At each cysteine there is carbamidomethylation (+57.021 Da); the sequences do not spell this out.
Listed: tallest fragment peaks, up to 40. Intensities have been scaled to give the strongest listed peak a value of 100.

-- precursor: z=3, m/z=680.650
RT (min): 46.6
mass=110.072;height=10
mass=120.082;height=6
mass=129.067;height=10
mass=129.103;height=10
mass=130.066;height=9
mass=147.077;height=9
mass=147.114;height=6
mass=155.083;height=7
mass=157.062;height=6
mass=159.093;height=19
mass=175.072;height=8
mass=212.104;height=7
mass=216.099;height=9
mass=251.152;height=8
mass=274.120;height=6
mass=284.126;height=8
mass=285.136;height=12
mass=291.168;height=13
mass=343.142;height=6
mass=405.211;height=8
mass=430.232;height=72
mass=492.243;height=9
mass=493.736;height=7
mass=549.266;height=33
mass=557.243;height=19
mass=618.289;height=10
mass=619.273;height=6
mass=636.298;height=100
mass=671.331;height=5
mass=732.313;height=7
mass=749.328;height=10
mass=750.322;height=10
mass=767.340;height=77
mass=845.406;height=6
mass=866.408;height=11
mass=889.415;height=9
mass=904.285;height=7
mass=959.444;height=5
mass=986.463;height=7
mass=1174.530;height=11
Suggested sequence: SSSWFHLNTNVMSGSNGSK 0.99
Mods: none | Molecular formula: C86H130N26O30S | Matched intensity: 69% | Cleavages seen: 12 of 18 | Source protein: ADP-ribose pyrophosphatase, mitochondrial (NUDT9, Q9BW91) | Protein's organism: Homo sapiens | Precursor neutral mass: 2038.928 Da | Order not shown by the fragments: S3-H6, T9-N10, G17-S18
Labelled peaks:
110.072	immonium H
120.082	immonium F
129.103	y1-H2O
147.077	a2
147.114	y1
157.062	b2-H2O
159.093	immonium W
175.072	b2
216.099	int. NT
251.152	int. HL
274.120	int. SW
285.136	int. FH
291.168	y3
405.211	y4
492.243	y5
549.266	y6
618.289	y7-H2O
619.273	y7-NH3
636.298	y7
732.313	b6
749.328	y8-H2O
767.340	y8
845.406	b7
866.408	y9
959.444	b8
1174.530	b10

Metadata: Species sampled: Homo sapiens. Fragmentation method: HCD.